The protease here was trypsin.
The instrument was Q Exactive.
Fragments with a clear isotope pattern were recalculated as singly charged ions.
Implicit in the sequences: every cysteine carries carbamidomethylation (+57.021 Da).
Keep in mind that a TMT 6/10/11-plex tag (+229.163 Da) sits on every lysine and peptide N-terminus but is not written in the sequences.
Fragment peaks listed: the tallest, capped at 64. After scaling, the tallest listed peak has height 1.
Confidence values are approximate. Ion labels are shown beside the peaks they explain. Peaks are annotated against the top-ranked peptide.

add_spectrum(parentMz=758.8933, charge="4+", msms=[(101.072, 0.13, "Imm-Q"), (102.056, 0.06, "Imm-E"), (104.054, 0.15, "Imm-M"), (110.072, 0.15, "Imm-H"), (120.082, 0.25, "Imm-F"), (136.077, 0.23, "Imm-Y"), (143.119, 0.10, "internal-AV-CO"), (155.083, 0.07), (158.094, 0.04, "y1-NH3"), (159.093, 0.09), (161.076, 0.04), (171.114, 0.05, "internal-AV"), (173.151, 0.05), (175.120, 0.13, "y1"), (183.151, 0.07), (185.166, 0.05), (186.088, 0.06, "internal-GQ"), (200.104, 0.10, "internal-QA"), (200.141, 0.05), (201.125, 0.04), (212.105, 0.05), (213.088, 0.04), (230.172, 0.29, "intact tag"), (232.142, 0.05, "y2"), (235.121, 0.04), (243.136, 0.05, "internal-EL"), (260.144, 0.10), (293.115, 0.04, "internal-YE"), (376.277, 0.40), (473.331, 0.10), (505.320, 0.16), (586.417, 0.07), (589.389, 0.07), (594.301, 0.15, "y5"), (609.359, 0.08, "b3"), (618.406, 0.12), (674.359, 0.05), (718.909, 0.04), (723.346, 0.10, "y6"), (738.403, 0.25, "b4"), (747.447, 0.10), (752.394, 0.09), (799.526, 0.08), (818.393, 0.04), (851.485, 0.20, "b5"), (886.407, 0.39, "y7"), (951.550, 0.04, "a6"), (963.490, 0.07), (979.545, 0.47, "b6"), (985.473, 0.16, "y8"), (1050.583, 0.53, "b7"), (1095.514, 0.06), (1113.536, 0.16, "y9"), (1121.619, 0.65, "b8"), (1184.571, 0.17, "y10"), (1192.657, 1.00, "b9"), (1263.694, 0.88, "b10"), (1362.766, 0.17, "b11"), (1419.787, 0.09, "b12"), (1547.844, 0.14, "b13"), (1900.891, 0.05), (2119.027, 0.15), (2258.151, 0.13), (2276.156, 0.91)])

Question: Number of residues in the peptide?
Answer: Length: 26 residues.

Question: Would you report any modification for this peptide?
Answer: No, nothing to report.

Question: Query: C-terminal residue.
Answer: It is arginine (R).

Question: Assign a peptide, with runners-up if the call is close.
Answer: EIHELQAAAAVGQMGLAQVYESQFGR, 99%

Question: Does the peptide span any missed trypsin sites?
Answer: None.